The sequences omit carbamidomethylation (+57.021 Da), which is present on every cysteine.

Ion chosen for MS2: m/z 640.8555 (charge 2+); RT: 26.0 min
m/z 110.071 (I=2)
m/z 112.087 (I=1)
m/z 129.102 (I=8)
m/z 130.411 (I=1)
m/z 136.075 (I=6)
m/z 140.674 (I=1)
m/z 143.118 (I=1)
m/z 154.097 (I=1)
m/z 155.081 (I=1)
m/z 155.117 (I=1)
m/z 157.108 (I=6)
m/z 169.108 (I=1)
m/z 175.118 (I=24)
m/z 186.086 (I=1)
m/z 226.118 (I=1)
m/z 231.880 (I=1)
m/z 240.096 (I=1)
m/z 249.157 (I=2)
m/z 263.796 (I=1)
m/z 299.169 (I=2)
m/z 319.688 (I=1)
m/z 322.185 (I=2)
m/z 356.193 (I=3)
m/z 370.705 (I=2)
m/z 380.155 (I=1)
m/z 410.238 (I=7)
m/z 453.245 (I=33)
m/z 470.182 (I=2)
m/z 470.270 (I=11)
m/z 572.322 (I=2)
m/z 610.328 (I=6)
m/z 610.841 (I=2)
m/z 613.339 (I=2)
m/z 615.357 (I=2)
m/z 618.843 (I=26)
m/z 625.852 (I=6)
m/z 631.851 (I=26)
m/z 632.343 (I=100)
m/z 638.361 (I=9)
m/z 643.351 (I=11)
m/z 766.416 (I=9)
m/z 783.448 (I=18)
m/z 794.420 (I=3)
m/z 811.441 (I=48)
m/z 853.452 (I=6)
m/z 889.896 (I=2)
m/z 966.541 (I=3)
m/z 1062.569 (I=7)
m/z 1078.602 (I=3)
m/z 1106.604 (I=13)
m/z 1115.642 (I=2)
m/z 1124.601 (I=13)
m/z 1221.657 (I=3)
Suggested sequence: RGTLSGAPAPPTR
ID confidence: confident
Chemical formula: C54H93N19O17; Mass error: -2.5 ppm; Precursor neutral mass: 1279.696 Da; Residues whose order the peaks leave open: G2-T3, P10-T12
Annotation: 632.343 precursor-NH3++, 811.441 b9+, 453.245 y4-NH3+, 631.851 precursor-H2O++, 175.118 y1+, 783.448 a9+, 1124.601 y12+, 1106.604 b12+, 470.270 y4+, 643.351 b7+, 766.416 y8+, 638.361 y6+, 157.108 y1-H2O+, 853.452 y9+, 356.193 y3-NH3+, 1078.602 a12+, 966.541 y10+, 794.420 b9-NH3+, 370.705 b8++, 615.357 a7+, 572.322 b6+, 322.185 b7++, 319.688 y6++, 226.118 int(GAP), 112.087 imm. R-NH3

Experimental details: The sample derives from Homo sapiens. Enzyme used for proteolysis: trypsin. Ion dissociation was performed by HCD.